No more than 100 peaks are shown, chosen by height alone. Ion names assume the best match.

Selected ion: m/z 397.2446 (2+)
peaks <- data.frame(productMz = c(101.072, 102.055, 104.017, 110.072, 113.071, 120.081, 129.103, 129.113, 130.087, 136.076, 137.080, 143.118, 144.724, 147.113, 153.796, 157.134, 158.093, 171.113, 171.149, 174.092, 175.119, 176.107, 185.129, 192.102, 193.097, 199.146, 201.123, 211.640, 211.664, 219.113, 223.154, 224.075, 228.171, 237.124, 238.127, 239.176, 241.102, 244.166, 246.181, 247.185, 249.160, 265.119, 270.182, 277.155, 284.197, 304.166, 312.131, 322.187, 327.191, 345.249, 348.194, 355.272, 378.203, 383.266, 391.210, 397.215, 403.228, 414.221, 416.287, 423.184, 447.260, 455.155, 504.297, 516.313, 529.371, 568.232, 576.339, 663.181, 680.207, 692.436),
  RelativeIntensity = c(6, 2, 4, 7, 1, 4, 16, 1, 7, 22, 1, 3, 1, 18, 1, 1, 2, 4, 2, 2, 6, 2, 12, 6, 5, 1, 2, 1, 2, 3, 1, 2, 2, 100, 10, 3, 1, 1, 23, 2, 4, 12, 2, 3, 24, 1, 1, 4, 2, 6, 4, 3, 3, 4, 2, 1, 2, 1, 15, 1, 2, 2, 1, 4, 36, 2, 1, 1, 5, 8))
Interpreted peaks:
- 129.103: y1-H2O+
- 130.087: y1-NH3+
- 136.076: imm Y
- 137.080: imm Y isotope
- 143.118: internal AV-CO
- 147.113: y1+
- 157.134: internal LA-CO
- 171.113: internal AV
- 171.149: internal VV-CO
- 185.129: internal LA
- 199.146: internal VV
- 228.171: y2-H2O+
- 237.124: a2+
- 238.127: a2+ isotope
- 246.181: y2+
- 247.185: y2+ isotope
- 249.160: internal YL-CO
- 265.119: b2+
- 270.182: internal AVV
- 277.155: internal YL
- 284.197: internal LAV
- 345.249: y3+
- 348.194: internal YLA
- 378.203: b3+
- 383.266: internal LAVV
- 416.287: y4+
- 447.260: internal YLAV
- 529.371: y5+
- 692.436: y6+
Putative peptide: TYLAVVK (confidence 99%)
Modified residues: none
Chemical formula: C38H64N8O10
Mass error: +0.1 ppm
Species: Bacillus subtilis
Measured neutral mass: 792.475 Da

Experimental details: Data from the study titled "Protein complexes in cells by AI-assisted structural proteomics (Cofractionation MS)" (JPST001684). The sample was sourced from Bacillus subtilis subsp. subtilis str. 168. Sample details: strain: 168. The digesting enzyme was trypsin. Acquisition instrument: Q Exactive.